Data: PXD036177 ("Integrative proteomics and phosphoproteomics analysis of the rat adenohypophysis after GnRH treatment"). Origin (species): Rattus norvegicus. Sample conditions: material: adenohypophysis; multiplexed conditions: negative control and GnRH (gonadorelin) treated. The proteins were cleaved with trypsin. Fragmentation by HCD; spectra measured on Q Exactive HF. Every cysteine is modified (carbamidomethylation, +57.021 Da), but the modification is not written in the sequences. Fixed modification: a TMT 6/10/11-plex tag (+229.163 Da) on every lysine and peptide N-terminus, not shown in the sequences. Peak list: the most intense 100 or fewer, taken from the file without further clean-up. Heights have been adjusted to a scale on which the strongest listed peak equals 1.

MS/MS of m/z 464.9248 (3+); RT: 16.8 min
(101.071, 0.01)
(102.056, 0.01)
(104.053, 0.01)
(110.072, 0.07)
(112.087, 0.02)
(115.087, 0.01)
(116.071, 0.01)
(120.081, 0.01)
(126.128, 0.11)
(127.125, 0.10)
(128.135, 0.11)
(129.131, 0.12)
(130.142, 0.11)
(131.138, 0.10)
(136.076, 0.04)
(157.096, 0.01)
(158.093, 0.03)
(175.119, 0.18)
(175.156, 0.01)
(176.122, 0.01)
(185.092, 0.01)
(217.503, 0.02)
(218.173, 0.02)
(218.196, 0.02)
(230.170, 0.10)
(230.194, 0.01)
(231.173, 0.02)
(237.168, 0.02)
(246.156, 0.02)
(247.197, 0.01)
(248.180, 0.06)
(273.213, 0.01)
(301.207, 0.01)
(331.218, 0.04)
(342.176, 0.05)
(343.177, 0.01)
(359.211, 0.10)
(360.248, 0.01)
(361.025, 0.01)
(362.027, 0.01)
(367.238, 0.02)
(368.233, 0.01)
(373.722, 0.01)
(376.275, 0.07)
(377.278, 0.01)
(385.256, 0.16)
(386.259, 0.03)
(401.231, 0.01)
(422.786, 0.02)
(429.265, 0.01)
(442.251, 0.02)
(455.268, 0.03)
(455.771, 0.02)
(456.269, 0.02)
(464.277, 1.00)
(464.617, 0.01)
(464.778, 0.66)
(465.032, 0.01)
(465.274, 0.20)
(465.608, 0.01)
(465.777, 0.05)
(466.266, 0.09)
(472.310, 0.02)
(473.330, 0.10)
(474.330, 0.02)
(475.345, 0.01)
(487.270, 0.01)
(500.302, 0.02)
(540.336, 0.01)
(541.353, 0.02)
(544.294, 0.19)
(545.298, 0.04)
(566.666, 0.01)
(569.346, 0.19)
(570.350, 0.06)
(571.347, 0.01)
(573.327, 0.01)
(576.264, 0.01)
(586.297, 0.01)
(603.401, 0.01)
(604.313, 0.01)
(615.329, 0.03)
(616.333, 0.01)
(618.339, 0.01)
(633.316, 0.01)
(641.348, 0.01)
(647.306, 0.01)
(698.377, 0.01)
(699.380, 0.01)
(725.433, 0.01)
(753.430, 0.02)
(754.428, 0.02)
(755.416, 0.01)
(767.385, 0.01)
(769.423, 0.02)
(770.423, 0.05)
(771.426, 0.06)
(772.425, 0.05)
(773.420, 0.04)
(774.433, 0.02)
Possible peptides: {"GNVDM(ox)SAPK": 0.90}
Mods: oxidation on M5; Formula: C53[13C]8H103N13[15N]2O19S; Monoisotopic mass: 1391.7484 Da; Precursor mass error: +3.0 ppm; Bonds covered: 5 of 8; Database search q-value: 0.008; Protein: AHNAK nucleoprotein (Ahnak, A0ABK0LFP9); Residues: 1113-1121; Species: Rattus norvegicus
What each peak is:
376.28 → y1
473.33 → y2
237.17 → y2(2+)
401.23 → b2
500.30 → b3
615.33 → b4
472.31 → a3
104.05 → immonium M
230.17 → tag ion
126.13 → reporter ion
127.13 → reporter ion
128.14 → reporter ion
129.13 → reporter ion
130.14 → reporter ion
131.14 → reporter ion
231.17 → tag ion+i
377.28 → y1+i
474.33 → y2+i
616.33 → b4+i